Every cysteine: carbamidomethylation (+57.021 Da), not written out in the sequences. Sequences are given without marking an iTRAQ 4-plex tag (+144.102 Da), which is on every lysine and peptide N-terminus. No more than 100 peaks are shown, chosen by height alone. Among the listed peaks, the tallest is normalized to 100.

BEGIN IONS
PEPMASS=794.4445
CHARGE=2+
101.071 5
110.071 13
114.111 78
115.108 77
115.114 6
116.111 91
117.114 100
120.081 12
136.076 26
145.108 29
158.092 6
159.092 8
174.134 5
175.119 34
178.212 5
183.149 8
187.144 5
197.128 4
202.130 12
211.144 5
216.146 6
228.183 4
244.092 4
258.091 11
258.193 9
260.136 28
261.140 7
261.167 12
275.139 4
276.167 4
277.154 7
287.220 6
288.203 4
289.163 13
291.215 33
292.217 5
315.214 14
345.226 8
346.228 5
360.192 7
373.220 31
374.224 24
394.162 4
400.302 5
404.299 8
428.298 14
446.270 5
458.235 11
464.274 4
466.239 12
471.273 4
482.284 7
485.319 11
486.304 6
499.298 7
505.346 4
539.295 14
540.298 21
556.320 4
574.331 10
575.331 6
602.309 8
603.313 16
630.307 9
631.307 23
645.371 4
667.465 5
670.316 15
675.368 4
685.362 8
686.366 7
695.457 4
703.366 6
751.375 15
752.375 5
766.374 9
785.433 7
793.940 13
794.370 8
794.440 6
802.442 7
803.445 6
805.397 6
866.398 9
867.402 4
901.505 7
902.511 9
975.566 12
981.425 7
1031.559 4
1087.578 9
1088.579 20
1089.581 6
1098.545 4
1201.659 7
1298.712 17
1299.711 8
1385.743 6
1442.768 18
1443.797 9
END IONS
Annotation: 291.215: y1 +K, 404.299: y2 +L, 505.346: y3 +T, 975.566: y7, 482.284: b3 +HSL, 464.274: b3-H2O, 785.433: precursor-H2O^2+, 794.440: precursor^2+, 110.071: immonium H, 145.108: intact tag, 114.111: reporter, 115.108: reporter, 115.114: reporter, 116.111: reporter, 117.114: reporter, 292.217: y1 isotope
Possible peptides:
- HSLMPMLETLK (90%)
Molecular formula: C65[13C]6H122N16[15N]2O18S2
Monoisotopic mass: 1586.8768 Da
Error: -1.5 ppm
Cleavages seen: 5 of 10
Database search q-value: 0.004
Protein: Apolipoprotein A-I (Apoa1, Q00623)
Protein positions: 237-247
Observed mass: 1586.874 Da

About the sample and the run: Organism(s): Mus musculus. Sample conditions: material: sperm; itraq mix: Cmtm4 knockout and wild type. The protein sample was treated with trypsin for digestion. Instrument = Q Exactive.